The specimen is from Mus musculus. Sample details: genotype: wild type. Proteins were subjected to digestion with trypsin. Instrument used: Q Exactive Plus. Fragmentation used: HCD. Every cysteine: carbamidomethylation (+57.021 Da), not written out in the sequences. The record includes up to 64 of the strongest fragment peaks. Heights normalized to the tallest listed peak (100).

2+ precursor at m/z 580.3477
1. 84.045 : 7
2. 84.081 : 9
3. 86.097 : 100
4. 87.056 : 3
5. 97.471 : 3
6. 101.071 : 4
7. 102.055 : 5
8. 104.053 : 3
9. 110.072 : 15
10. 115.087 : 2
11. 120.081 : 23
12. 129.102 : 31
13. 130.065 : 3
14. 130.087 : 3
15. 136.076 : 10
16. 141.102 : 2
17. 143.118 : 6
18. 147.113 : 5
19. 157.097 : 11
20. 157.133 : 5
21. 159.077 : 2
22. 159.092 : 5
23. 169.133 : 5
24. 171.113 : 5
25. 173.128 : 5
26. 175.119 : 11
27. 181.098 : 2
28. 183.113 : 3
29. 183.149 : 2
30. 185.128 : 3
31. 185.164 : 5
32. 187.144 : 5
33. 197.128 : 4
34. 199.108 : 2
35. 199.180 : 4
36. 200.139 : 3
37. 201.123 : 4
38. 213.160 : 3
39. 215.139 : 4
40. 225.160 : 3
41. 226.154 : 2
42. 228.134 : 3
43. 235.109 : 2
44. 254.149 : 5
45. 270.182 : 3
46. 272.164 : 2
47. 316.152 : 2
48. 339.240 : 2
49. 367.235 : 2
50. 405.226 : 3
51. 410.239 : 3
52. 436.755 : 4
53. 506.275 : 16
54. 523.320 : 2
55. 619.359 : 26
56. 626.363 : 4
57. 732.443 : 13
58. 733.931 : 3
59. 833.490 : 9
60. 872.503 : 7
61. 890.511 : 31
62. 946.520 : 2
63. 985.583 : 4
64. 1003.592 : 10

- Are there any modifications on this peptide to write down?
  No.

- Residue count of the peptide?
  Peptide length = 11 residues.

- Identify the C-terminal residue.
  That is arginine (R).

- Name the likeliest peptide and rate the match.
  GVLGTILTMVR [99%]

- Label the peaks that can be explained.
  175.119 y1; 405.226 y3; 506.275 y4; 619.359 y5; 732.443 y6; 833.490 y7; 890.511 y8; 1003.592 y9; 157.097 b2; 270.182 b3; 985.583 b10; 872.503 y8-H2O; 436.755 y8-H2O^2+; 410.239 b5-H2O; 523.320 b6-H2O; 129.102 a2; 143.118 int(LG-CO); 159.077 int(GT); 171.113 int(LG); 185.164 int(VL-CO); 187.144 int(TI-CO); 197.128 int(TI-H2O); 213.160 int(VL); 215.139 int(TI); 86.097 immonium L/I; 104.053 immonium M

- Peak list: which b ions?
  b2, b3 and b10.